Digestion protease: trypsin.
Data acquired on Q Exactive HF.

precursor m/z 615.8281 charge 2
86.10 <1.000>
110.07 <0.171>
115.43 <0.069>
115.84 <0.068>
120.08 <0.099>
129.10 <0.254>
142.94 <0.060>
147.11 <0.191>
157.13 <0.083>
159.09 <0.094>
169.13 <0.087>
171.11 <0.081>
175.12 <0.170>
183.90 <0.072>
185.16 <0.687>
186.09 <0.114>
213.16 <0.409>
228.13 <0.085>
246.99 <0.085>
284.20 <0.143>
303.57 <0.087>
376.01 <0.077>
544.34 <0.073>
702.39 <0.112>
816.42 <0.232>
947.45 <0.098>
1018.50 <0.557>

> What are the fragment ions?
175.12 [y1] | 702.39 [y6] | 816.42 [y7] | 947.45 [y8] | 1018.50 [y9] | 213.16 [b2] | 284.20 [b3] | 185.16 [a2] | 171.11 [internal VA] | 86.10 [immonium L/I]

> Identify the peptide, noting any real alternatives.
IVAMNEDVALR
Confidence in the match: 99%

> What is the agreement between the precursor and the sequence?
theoretical_mz=615.8292; error=-1.8 ppm.

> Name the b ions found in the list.
b2 and b3.

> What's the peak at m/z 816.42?
m/z 816.42 is assigned as y7, that is, the last 7 residues (NEDVALR), charge 1+.